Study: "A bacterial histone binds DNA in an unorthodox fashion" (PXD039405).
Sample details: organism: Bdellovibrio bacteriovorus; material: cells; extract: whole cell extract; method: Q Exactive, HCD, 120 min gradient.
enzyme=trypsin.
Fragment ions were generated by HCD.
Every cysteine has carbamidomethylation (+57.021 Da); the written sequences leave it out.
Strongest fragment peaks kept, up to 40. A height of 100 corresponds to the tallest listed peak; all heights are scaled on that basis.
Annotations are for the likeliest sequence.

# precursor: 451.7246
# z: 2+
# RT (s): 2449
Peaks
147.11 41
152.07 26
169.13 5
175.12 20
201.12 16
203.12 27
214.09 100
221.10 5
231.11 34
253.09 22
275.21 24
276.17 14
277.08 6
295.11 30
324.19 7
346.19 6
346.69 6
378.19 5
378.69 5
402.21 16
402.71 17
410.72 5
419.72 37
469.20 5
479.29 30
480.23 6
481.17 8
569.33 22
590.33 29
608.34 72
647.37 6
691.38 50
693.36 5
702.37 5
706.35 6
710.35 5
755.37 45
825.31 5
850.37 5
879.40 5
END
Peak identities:
147.11,y1 +K
275.21,y2 +K
479.29,y4 +GF
608.34,y5 +E
755.37,y6 +M(ox)
378.19,y6^2
295.11,b2 +FM(ox)
481.17,b4 +EG
590.33,y5-H2O
691.38,y6-CH4SO
346.19,y6-CH4SO^2
231.11,b2-CH4SO
419.72,prec-CH4SO^2
Call: FM(ox)EGFKK [0.99]
Modifications: oxidation on M2
Share of listed intensity explained: 52%
Bond coverage: 6 of 6
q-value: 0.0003
Measured neutral mass: 901.435 Da
Order taken from the database: none